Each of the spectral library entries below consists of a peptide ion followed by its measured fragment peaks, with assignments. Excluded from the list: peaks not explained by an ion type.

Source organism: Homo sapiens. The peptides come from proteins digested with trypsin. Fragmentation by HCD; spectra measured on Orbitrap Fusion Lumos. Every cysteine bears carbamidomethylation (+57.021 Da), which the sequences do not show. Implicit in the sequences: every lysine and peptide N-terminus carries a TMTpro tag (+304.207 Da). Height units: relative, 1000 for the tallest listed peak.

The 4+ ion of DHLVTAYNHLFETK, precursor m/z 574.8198
110.071   649 [Imm-H]
120.081   52 [Imm-F]
251.150   50 [int HL]
252.109   48 [int NH]
279.154   740 [b2^2]
305.214   56 [intact tag]
335.696   370 [b3^2]
385.230   148 [b4^2]
420.242   422 [b1]
426.749   188 [b5-18^2]
435.754   114 [b5^2]
451.320   294 [y1]
452.572   57 [b9^3]
452.907   91 [b9^3 iso1]
462.268   192 [b6-18^2]
471.273   163 [b6^2]
529.306   111 [a2]
552.368   300 [y2]
552.804   81 [b7^2]
557.301   1000 [b2]
609.826   190 [b8^2]
663.400   47 [y3-18]
670.385   110 [b3]
681.411   271 [y3]
764.410   113 [y10^2]
764.912   120 [y10^2 iso1]
769.453   71 [b4]
813.944   75 [y11^2]
828.479   586 [y4]
941.562   160 [y5]
1218.644   53 [b8]
Conf.: 0.99

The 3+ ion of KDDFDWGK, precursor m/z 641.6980
305.214   240 [intact tag]
426.776   301 [b2^2]
451.320   343 [y1]
484.289   734 [b3^2]
508.342   566 [y2]
615.337   966 [b5^2]
694.421   1000 [y3]
809.446   269 [y4]
956.514   429 [y5]
967.570   181 [b3]
1071.539   344 [y6]
1229.664   243 [b5]
Conf.: 0.99

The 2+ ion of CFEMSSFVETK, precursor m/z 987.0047
305.214   350 [intact tag]
451.320   801 [y1]
465.245   781 [b1]
552.368   992 [y2]
612.314   304 [b2]
681.411   953 [y3]
713.361   214 [a3]
741.356   1000 [b3]
780.478   476 [y4]
872.397   566 [b4]
927.547   351 [y5]
959.428   500 [b5]
977.996   271 [p-18^2]
1014.578   439 [y6]
1028.451   358 [b6-18]
1046.461   647 [b6]
1101.610   606 [y7]
1165.533   331 [a7]
1175.518   484 [b7-18]
1193.528   687 [b7]
1232.651   445 [y8]
1292.596   886 [b8]
1421.639   876 [b9]
1508.764   290 [y10]
1522.687   319 [b10]
Conf.: 0.99